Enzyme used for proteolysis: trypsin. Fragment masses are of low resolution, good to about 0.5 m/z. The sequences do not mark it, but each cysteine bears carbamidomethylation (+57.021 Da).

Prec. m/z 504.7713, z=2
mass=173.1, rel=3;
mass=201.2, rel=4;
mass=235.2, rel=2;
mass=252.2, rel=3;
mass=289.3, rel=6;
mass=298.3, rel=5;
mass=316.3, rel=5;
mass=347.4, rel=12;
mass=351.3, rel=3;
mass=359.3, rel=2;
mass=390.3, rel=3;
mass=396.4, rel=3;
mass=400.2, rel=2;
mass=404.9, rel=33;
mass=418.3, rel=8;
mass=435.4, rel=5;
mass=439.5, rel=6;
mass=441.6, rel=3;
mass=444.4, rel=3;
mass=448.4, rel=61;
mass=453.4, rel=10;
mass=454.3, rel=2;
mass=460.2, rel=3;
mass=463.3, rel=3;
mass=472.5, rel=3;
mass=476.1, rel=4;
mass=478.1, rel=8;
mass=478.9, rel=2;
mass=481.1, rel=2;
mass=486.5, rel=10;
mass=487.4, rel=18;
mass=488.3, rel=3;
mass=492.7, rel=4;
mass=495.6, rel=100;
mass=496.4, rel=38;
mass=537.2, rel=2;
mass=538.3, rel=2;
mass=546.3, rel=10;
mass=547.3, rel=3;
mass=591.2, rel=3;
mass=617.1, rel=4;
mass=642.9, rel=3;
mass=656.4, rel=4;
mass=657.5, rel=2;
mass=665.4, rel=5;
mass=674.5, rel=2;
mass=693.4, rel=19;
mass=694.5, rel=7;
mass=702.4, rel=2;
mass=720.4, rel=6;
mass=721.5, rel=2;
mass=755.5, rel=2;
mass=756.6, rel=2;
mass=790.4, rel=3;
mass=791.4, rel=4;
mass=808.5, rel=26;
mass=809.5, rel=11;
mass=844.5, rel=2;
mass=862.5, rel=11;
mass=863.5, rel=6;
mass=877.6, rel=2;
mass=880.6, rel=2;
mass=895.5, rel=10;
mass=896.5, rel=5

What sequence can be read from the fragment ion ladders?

Taking the precursor at m/z 504.7713 with its charge of 2+, we get a neutral mass of 1007.528 Da.

With water plus a proton (19.018) as the starting point, the y ladder from the C-terminus reads:
y ion 289.3: +270.3 = a gap, perhaps N + R
y ion 418.3: +129.0 = E
y ion 546.3: +128.0 = K/Q
y ion 693.4: +147.1 = F
y ion 808.5: +115.1 = D
y ion 895.5: +87.0 = S
Beyond the last y ion, up to the whole peptide (MH+): 113.0 = L/I

b series, read from the N-terminus, beginning at a proton (1.007):
b ion 316.3: +315.3 = a gap, perhaps E + W
b ion 463.3: +147.0 = F
b ion 720.4: +257.1 = a gap, perhaps A + W, or C(+57.02) + P, or E + K/Q, or R + T
b ion 862.5: +142.1 = a mass that would fit A + A
From the final b ion to the whole peptide (MH+ minus water): 128.0 = K/Q

These singly charged ions give only part of the sequence: LSDF(K/Q)E(142.1 Da)(K/Q). Any L could be I.

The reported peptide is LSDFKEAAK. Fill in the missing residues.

142.1 Da is AA, whose residues add up to 142.074.
Whole peptide: calculated 1007.529 Da, measured 1007.528.

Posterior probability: 0.99
Annotation:
- 173.1: a(2)
- 289.3: y(3)
- 298.3: b(3)-H2O
- 316.3: b(3)
- 347.4: y(6)++
- 400.2: y(4)-H2O
- 404.9: y(7)++
- 418.3: y(4)
- 448.4: y(8)++
- 463.3: b(4)
- 495.6: precursor-H2O++
- 546.3: y(5)
- 547.3: y(5) isotope
- 693.4: y(6)
- 694.5: y(6) isotope
- 702.4: b(6)-H2O
- 720.4: b(6)
- 721.5: b(6) isotope
- 790.4: y(7)-H2O
- 808.5: y(7)
- 809.5: y(7) isotope
- 844.5: b(8)-H2O
- 862.5: b(8)
- 863.5: b(8) isotope
- 895.5: y(8)
- 896.5: y(8) isotope